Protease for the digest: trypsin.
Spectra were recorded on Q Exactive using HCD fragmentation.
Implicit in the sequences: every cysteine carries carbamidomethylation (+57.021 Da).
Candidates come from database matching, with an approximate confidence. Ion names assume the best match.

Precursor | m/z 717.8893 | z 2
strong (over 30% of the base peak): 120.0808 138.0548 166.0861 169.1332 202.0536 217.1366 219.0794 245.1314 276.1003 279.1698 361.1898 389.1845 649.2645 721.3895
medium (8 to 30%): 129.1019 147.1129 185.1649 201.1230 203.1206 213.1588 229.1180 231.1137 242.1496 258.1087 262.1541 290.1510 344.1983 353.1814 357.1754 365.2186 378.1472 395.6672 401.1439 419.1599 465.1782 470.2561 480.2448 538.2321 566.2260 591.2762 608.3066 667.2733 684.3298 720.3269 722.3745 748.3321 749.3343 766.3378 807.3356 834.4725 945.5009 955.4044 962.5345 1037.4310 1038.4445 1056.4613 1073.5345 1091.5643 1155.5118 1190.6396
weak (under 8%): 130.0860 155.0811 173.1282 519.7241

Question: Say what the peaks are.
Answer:
120.0808 F immonium
129.1019 y1-H2O
130.0860 y1-NH3
147.1129 y1
201.1230 y2-NH3
217.1366 a2
245.1314 b2
344.1983 b3
357.1754 internal VEQ
365.2186 y3
480.2448 y4
591.2762 y5-NH3
608.3066 y5
721.3895 y6
834.4725 y7
945.5009 y8-NH3
962.5345 y8
1091.5643 y9
1190.6396 y10

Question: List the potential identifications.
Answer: LMVEQILQDFAK, probability 99%